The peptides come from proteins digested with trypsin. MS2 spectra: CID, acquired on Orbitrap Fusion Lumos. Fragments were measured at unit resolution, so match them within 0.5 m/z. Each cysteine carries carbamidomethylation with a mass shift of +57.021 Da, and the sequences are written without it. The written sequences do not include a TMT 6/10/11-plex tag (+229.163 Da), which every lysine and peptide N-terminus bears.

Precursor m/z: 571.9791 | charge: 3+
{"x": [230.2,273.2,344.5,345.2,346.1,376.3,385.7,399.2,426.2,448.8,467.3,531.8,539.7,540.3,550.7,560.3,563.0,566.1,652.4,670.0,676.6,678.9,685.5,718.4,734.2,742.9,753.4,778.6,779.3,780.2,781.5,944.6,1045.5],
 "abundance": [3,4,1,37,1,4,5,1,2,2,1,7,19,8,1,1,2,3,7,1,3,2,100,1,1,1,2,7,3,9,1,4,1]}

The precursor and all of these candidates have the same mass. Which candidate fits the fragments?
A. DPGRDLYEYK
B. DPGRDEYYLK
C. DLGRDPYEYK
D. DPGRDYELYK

(D)

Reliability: 99%
What each peak is: 345.2 is b1 | 376.3 is y1 | 385.7 is b5 2+ | 531.8 is b7 2+ | 566.1 is p-H2O 3+ | 652.4 is y3 | 676.6 is y9-H2O 2+ | 685.5 is y9 2+ | 944.6 is y5